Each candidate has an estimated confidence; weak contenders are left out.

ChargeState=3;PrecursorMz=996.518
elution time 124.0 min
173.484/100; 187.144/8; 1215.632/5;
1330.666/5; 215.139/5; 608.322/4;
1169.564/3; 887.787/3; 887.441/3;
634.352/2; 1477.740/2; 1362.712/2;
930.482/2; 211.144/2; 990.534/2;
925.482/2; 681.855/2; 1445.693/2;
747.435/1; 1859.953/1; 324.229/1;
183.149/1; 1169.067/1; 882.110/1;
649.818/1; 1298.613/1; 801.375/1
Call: TIIPLISQC[Carboxymethyl]TPK[Carboxymethyl]VDFPQDQLSTLTGR (confidence 40%)
Observed mass: 2986.532 Da
Annotated peaks:
- a2, 187.14
- y11, 1215.63
- y23++, 1330.67
- b2, 215.14
- y11++, 608.32
- y20++ isotope, 1169.56
- y23+++, 887.44
- y6, 634.35
- y13, 1477.74
- y12, 1362.71
- y16++, 930.48
- y9, 990.53
- y12++, 681.86
- y7, 747.44
- y16, 1859.95
- int. IIP, 324.23
- y20++, 1169.07

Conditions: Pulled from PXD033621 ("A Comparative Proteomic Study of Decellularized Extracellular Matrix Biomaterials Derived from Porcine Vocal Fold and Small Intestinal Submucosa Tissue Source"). This one is from Sus scrofa. The sample: material: vocal fold; treatment: native (not decellularized). Protease used: trypsin. Spectrometer: Orbitrap Fusion.